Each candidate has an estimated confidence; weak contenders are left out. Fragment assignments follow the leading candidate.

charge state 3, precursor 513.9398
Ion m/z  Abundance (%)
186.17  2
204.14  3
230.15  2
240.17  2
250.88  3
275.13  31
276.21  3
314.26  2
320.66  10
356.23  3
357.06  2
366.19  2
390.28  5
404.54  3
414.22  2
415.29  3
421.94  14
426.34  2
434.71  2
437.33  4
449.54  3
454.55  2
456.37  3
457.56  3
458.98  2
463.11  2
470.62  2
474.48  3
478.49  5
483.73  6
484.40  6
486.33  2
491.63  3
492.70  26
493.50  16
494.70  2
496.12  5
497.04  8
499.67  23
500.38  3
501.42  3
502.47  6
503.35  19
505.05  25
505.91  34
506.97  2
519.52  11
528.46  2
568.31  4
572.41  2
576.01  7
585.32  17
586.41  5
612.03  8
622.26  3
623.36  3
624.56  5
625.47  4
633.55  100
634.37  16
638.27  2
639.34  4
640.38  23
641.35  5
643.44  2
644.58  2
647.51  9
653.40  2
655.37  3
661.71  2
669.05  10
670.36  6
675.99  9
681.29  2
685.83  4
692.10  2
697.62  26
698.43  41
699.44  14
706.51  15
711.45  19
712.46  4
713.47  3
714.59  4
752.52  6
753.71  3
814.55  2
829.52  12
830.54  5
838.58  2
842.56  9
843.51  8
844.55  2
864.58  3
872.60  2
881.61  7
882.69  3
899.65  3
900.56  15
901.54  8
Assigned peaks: y2 +GK = 204.14, y3 +A = 275.13, y4 +D = 390.28, y5 +I = 503.35, y6 +H = 640.38, y6^2+ = 320.66, y7 +A = 711.45, y7^2+ = 356.23, y8 +M = 842.56, y8^2+ = 421.94, b5 = 585.32, b7 +IM = 829.52, b8 +A = 900.56, b9^2+ +H = 519.52, b11^2+ +ID = 633.55, b12^2+ +A = 669.05, b13^2+ +G = 697.62, y5-NH3 = 486.33, b5-NH3 = 568.31, b6 or y13^2+ = 698.43, b5 isotope = 586.41, y6 isotope = 641.35, y7 isotope = 712.46, b7 isotope = 830.54, b8 isotope = 901.54
Candidate sequences:
1. (+43.01)-TRNIGIMAHIDAGK (85%)
2. other (15%)
Modifications: carbamylation on the N-terminus
Molecular formula: C64H110N22O20S
Calculated monoisotopic mass: 1538.7987 Da
Matched intensity: 50%
Backbone bonds with an ion: 9 of 13
From protein: Elongation factor G (fusA, P80868)
Species: Bacillus subtilis
Measured neutral mass: 1538.798 Da

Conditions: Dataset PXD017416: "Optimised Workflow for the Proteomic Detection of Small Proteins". In terms of species, the sample is from Bacillus subtilis subsp. subtilis str. 168. Recorded for this sample: strain: 168 trp+; material: cells; extract: Lys-C digest; method: LTQ Orbitrap Elite, CID. Fragmentation used: CID. Fragment tolerance: 0.5 m/z.